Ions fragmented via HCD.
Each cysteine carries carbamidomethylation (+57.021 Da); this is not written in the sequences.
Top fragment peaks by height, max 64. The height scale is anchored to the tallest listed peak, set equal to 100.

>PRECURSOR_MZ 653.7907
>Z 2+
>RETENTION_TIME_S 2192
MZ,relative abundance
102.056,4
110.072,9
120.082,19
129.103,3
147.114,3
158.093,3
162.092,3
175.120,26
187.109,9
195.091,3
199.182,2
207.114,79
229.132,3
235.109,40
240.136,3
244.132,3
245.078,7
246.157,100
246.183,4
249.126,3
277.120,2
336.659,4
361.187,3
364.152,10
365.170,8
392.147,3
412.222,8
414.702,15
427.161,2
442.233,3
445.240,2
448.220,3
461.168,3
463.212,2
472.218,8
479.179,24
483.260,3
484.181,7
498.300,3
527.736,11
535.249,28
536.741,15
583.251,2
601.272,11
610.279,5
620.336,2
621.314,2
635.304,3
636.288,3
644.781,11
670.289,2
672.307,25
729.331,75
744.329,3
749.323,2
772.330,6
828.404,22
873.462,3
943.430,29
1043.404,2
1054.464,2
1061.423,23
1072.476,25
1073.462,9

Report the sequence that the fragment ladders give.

Converting the precursor at m/z 653.7907 (2+) to neutral mass gives 1305.567 Da.

We read the y series from the C-terminus, starting from water plus a proton (19.018):
y1 175.120: +156.102 = R
y2 246.157: +71.037 = A
y3 361.187: +115.030 = D
y4 448.220: +87.033 = S
y5 535.249: +87.029 = S
y6 672.307: +137.058 = H
y7 729.331: +57.024 = G
y8 828.404: +99.073 = V
y9 943.430: +115.026 = D
y10 1072.476: +129.046 = E
From the last y ion to the whole peptide (MH+): 234.10 = a gap (could be A + Y, or F + S, or H + P, in either order)

b ions, from the N-terminus, starting at a proton (1.007):
b2 235.109: +234.102 = a gap (could be A + Y, or F + S, or H + P, in either order)
b3 364.152: +129.043 = E
b4 479.179: +115.027 = D
b? 772.330: +293.151 = a gap (could be H + R, in either order)
b? 1061.423: +289.093 = a gap (could be C(+57.02) + E, in either order)
Difference between MH+ less water and the last b ion: 227.14 = a gap (could be A + R, or L/I + N, or Q + V, in either order)

Partial sequence: [234.102]EDVGHSSDAR.

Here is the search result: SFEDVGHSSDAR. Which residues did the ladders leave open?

- SF: calculated 234.100, observed 234.102
Calculated mass 1305.559 Da; observed 1305.567 Da.

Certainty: 99%
Peak annotations: y_1 +R = 175.120 | y_2 +A = 246.157 | y_3 +D = 361.187 | y_4 +S = 448.220 | y_5 +S = 535.249 | y_6 +H = 672.307 | y_6 2+ = 336.659 | y_7 +G = 729.331 | y_7 2+ = 365.170 | y_8 +V = 828.404 | y_8 2+ = 414.702 | y_9 +D = 943.430 | y_9 2+ = 472.218 | y_10 +E = 1072.476 | y_10 2+ = 536.741 | y_11 2+ +F = 610.279 | b_2 +SF = 235.109 | b_3 +E = 364.152 | b_4 +D = 479.179 | b_7 +VGH = 772.330 | b_10 +SSD = 1061.423 | y_1-NH3 = 158.093 | y_2-NH3 = 229.132 | y_9-H2O 2+ = 463.212 | y_10-H2O = 1054.464 | y_10-H2O 2+ = 527.736 | y_11-H2O 2+ = 601.272 | b_4-H2O = 461.168 | b_10-H2O = 1043.404 | a_2 = 207.114 | precursor-H2O 2+ = 644.781 | internal-GH = 195.091 | internal-ED = 245.078 | internal-FE-CO = 249.126 | internal-FE = 277.120 | internal-FED = 392.147 | internal-HSSD = 427.161 | E immonium = 102.056 | H immonium = 110.072 | F immonium = 120.082